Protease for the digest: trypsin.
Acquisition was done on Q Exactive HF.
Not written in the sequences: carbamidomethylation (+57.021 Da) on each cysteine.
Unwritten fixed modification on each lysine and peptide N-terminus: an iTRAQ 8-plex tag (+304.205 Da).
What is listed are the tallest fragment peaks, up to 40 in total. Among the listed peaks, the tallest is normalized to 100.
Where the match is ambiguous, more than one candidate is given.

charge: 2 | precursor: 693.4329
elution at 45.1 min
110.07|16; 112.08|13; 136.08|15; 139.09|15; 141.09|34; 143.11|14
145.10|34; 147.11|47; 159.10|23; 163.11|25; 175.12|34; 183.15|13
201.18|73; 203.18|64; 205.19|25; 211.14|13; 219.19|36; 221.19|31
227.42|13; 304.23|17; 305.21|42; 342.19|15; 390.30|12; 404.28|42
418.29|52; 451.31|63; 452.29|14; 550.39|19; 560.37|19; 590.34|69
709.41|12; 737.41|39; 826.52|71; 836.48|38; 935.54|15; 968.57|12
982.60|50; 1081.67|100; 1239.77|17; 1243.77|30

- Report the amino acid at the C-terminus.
  The residue is lysine (K).

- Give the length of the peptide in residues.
  Peptide length = 7 residues.

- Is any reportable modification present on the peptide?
  No reportable modification.

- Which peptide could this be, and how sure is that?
  IGDFVVK - almost certain

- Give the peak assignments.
  390.30 -> a1+ | 418.29 -> b1+ | 451.31 -> y1+ | 550.39 -> y2+ | 590.34 -> b3+ | 709.41 -> a4+ | 737.41 -> b4+ | 836.48 -> b5+ | 935.54 -> b6+ | 968.57 -> y6+

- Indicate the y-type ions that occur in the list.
  y1, y2 and y6.

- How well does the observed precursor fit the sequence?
  That is an error of -2.0 ppm, since the calculated m/z is 693.4343.